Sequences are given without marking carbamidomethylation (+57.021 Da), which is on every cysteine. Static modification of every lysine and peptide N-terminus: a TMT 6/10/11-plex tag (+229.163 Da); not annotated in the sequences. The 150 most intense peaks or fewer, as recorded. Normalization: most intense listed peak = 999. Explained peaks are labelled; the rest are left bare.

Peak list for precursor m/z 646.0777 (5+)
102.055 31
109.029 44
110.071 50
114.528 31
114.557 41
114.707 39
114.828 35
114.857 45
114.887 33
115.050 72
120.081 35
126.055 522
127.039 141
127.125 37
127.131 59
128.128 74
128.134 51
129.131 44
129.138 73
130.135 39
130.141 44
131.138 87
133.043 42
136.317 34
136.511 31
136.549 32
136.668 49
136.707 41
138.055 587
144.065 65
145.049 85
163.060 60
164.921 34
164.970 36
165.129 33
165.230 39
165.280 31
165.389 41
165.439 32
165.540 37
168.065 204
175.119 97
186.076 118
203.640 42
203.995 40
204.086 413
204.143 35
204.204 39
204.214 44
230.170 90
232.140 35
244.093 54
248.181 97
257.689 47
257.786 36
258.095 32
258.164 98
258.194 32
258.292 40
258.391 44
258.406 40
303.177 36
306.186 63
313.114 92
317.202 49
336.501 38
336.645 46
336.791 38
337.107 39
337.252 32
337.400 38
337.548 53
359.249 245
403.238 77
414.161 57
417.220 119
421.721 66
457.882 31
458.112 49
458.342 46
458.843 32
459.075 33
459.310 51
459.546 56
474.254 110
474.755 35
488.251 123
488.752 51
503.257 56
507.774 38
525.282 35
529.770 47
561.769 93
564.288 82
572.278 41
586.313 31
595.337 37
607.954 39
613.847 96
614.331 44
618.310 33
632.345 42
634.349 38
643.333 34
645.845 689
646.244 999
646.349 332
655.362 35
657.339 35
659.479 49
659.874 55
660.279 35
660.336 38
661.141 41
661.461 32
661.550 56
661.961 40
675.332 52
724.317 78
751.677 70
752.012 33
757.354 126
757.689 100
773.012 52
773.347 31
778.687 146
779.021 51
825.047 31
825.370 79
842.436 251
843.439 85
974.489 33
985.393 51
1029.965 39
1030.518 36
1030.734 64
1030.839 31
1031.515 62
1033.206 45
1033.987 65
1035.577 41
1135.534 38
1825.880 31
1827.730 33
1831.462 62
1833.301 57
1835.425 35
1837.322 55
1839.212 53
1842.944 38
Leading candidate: unassigned
Precursor neutral mass: 3225.352 Da

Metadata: Source species: Mus musculus. Sample conditions: material: primary lung fibroblasts; tmt channels: control, hypoosmotic, hyperosmotic, low temperature, high temperature (duplicates) mixed in one run. Digest: trypsin. The peptide ions were fragmented by HCD; the mass spectrometer was Q Exactive.